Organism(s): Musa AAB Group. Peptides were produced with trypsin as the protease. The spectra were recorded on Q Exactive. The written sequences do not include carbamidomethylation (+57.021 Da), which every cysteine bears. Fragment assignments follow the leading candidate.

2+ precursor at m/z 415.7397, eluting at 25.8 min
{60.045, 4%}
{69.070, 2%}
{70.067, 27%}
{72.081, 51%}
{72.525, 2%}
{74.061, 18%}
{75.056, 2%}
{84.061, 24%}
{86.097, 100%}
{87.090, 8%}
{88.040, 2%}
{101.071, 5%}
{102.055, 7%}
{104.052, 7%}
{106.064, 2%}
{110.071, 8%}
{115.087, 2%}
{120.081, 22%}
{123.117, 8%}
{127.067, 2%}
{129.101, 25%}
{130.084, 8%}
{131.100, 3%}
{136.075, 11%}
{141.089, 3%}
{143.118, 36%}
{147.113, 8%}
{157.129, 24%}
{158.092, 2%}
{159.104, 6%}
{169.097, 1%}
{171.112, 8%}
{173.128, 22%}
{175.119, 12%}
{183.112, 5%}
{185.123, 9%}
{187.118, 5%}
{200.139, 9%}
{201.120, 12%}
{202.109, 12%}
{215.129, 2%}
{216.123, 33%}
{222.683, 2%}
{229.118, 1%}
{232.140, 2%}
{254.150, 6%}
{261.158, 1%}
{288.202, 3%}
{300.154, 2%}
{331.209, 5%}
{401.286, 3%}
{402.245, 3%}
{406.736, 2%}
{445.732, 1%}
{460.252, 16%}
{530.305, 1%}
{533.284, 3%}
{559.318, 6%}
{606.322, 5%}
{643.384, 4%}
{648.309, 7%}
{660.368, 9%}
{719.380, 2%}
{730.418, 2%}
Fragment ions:
- 175.119: y1
- 232.140: y2
- 331.209: y3
- 460.252: y4
- 559.318: y5
- 660.368: y6
- 171.112: b2
- 158.092: y1-NH3
- 254.150: b3-H2O
- 143.118: a2
- 406.736: precursor-H2O++
- 72.081: imm. V
- 74.061: imm. T
- 86.097: imm. L/I
- 102.055: imm. E
What it could be:
1. GITVEVGR (prob. 99%)
Modifications: none
Monoisotopic mass: 829.4658 Da
Precursor error: -1.1 ppm
Share of listed intensity explained: 43%
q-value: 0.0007
Order not fixed by the main ion series: G1-I2